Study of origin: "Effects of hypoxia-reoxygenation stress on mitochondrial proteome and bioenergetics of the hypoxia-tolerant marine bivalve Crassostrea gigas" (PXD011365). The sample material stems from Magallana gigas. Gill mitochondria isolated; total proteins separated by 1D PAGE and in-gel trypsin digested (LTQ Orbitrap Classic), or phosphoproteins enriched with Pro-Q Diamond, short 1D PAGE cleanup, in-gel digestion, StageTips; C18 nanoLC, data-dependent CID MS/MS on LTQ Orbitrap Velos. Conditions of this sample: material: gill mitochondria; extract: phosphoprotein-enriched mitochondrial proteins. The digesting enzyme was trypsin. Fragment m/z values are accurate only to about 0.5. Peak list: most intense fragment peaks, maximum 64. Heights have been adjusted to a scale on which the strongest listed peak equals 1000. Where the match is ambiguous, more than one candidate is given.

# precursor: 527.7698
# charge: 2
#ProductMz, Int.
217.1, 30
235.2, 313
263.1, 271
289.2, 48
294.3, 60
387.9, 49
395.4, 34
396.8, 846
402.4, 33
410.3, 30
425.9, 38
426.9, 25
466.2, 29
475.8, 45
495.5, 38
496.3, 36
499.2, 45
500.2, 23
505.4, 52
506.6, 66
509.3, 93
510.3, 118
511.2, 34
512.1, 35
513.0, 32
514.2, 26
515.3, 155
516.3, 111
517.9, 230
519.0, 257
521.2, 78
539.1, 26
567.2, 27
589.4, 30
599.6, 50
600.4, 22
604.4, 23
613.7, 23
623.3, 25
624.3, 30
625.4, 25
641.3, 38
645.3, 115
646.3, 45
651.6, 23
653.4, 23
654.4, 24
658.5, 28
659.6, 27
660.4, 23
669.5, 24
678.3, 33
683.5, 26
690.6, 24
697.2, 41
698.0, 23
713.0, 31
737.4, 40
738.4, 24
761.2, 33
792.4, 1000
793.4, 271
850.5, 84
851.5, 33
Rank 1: YVFENLNR
ID confidence: 0.99
Other possibilities: none in contention
Calculated monoisotopic mass: 1053.5243 Da
Cleavages seen: 5 of 7
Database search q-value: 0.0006
Precursor neutral mass: 1053.525 Da
Peak assignments: a2 235.2, b2 263.1, y2 289.2, y6^2+ 396.8, y3 402.4, b3 410.3, y4-NH3 499.2, y4 516.3, prec-H2O^2+ 519.0, b4-H2O 521.2, y5 645.3, y5 isotope 646.3, b5 653.4, y6 792.4, y6 isotope 793.4